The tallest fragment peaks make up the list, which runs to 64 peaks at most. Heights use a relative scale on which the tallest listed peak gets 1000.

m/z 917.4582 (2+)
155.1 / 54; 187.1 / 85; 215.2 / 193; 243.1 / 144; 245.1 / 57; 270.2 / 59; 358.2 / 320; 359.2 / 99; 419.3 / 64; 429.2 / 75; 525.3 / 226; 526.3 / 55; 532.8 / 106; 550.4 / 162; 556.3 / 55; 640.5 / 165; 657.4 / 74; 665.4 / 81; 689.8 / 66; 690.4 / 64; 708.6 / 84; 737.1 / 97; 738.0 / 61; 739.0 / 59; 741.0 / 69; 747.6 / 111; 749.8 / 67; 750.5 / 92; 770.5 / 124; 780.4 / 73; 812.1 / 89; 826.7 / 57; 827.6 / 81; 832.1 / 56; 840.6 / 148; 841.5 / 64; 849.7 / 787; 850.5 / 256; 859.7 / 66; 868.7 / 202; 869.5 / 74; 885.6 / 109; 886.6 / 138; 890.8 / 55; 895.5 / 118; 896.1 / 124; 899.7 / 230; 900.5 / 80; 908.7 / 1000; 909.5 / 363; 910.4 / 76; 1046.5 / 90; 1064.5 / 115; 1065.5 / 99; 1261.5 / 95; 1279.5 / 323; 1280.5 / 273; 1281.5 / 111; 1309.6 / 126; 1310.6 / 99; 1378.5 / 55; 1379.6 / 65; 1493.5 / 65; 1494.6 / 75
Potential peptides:
1. SVGR[+10.0083]DER[+10.0083]EDITHTYK[+8.0142] (confidence 99%)
Molecular formula: C57[13C]18H120N14[15N]10O28
Calculated monoisotopic mass: 1832.9011 Da
Explained intensity: 32%
Bonds covered: 8 of 14
From protein: Protein-glutamine gamma-glutamyltransferase 2 (TGM2, P21980)
Taxon: Homo sapiens
Precursor neutral mass: 1832.902 Da
Residues the ladder does not order: S1-V2, G3-D5, E6-E8, T13-Y14
Peaks accounted for:
155.1 → y(1)
419.3 → y(3)
556.3 → y(4)
657.4 → y(5)
770.5 → y(6)
885.6 → y(7)
1309.6 → y(10)
187.1 → b(2)
525.3 → b(5)
1064.5 → b(9)
532.8 → b(9)^2
708.6 → b(12)^2
840.6 → b(14)^2
1046.5 → b(9)-H2O
1261.5 → b(11)-NH3
908.7 → precursor-H2O^2
526.3 → b(5)+i
1065.5 → b(9)+i
1310.6 → y(10)+i

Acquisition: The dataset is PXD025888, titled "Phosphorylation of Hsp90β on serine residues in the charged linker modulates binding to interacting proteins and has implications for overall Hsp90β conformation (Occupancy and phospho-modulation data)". The specimen is from Homo sapiens. Instrument = Orbitrap Fusion. The fragment scans are low resolution (about ±0.5 m/z).